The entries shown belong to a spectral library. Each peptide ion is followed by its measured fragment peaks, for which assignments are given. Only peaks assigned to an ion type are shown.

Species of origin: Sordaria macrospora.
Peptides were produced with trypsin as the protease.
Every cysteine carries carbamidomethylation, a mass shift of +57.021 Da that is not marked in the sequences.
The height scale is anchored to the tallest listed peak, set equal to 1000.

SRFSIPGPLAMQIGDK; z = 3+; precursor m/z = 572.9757
120.079 -- 100 (imm. F)
127.087 -- 60 (internal PG-CO)
129.102 -- 73 (y1-H2O)
147.113 -- 52 (y1)
155.081 -- 119 (internal PG)
183.149 -- 195 (internal IP-CO)
211.144 -- 66 (internal IP)
252.135 -- 45 (internal PGP)
260.106 -- 55 (internal MQ)
319.161 -- 198 (y3)
331.143 -- 77 (internal AMQ)
421.730 -- 101 (b8++)
432.245 -- 202 (y4)
450.244 -- 42 (a4)
478.241 -- 180 (b4)
542.290 -- 50 (y5-H2O)
543.277 -- 73 (y5-NH3)
560.306 -- 108 (y5)
563.329 -- 477 (a5)
563.800 -- 49 (y11++)
591.325 -- 685 (b5)
691.345 -- 365 (y6)
717.406 -- 127 (a7)
745.400 -- 1000 (b7)
762.381 -- 755 (y7)
875.460 -- 322 (y8)
955.531 -- 55 (b9)
972.513 -- 277 (y9)
1029.544 -- 231 (y10)
1126.585 -- 42 (y11)
Assignment confidence: secure

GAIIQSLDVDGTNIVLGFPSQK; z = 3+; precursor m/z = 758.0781
185.164 -- 64 (internal IV-CO)
213.159 -- 39 (internal IV)
216.097 -- 64 (internal QS)
242.149 -- 584 (b3)
258.145 -- 51 (y2-NH3)
275.171 -- 69 (y2)
295.138 -- 65 (internal PSQ-H2O)
311.169 -- 67 (internal IQS-H2O)
313.150 -- 92 (internal PSQ)
327.237 -- 80 (a4)
329.181 -- 60 (internal IQS)
355.233 -- 187 (b4)
362.203 -- 54 (y3)
441.245 -- 112 (y4-H2O)
459.255 -- 950 (y4)
483.290 -- 69 (b5)
570.322 -- 75 (b6)
606.325 -- 170 (y5)
663.345 -- 1000 (y6)
776.429 -- 938 (y7)
875.502 -- 717 (y8)
897.509 -- 121 (b9)
988.571 -- 71 (y9)
1102.613 -- 45 (y10)
1266.623 -- 68 (b13-H2O)
1284.629 -- 165 (b13)
1397.704 -- 73 (b14)
Assignment confidence: secure

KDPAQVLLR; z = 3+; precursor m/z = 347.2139
84.045 -- 579 (imm. Q-NH3)
84.081 -- 132 (imm. K-NH3)
86.097 -- 432 (imm. L/I)
101.071 -- 342 (imm. Q)
158.092 -- 58 (y1-NH3)
169.097 -- 64 (internal PA)
175.119 -- 459 (y1)
213.086 -- 67 (internal DP)
226.119 -- 89 (b2-H2O)
244.129 -- 181 (b2)
271.176 -- 189 (y2-NH3)
288.203 -- 540 (y2)
341.181 -- 314 (b3)
401.287 -- 1000 (y3)
412.220 -- 406 (b4)
500.355 -- 637 (y4)
523.248 -- 99 (b5-NH3)
540.277 -- 255 (b5)
611.387 -- 204 (y5-NH3)
628.414 -- 36 (y5)
Assignment confidence: secure

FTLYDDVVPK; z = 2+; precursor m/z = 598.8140
84.081 -- 72 (imm. K-NH3)
86.097 -- 409 (imm. L/I)
120.081 -- 884 (imm. F)
129.102 -- 80 (y1-H2O)
136.076 -- 108 (imm. Y)
147.113 -- 127 (y1)
187.144 -- 133 (internal TL-CO)
197.127 -- 36 (internal VP)
215.138 -- 54 (internal TL)
221.128 -- 744 (a2)
226.155 -- 158 (y2-H2O)
231.113 -- 444 (b2-H2O)
244.165 -- 1000 (y2)
249.123 -- 346 (b2)
314.171 -- 40 (internal DVV)
330.129 -- 119 (internal DDV)
343.233 -- 192 (y3)
344.195 -- 202 (b3-H2O)
394.122 -- 120 (internal YDD)
429.199 -- 125 (internal DDVV)
442.301 -- 78 (y4)
493.190 -- 220 (internal YDDV)
507.206 -- 78 (internal LYDD)
557.325 -- 64 (y5)
672.360 -- 228 (y6)
835.419 -- 513 (y7)
948.505 -- 386 (y8)
Assignment confidence: secure

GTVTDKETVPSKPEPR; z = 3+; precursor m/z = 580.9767
131.082 -- 52 (a2)
159.076 -- 68 (b2)
175.119 -- 45 (y1)
185.092 -- 42 (internal PS)
201.124 -- 31 (internal TV)
216.134 -- 66 (internal SK)
240.134 -- 121 (b3-H2O)
255.145 -- 40 (y2-NH3)
272.171 -- 586 (y2)
313.186 -- 178 (internal PSK)
359.193 -- 41 (b4)
456.209 -- 33 (b5-H2O)
474.220 -- 62 (b5)
498.266 -- 660 (y4)
626.358 -- 77 (y5)
713.393 -- 204 (y6)
731.351 -- 71 (b7)
792.433 -- 63 (y7-H2O)
810.445 -- 1000 (y7)
814.392 -- 133 (b8-H2O)
832.398 -- 161 (b8)
931.479 -- 159 (b9)
1010.556 -- 59 (y9)
Assignment confidence: secure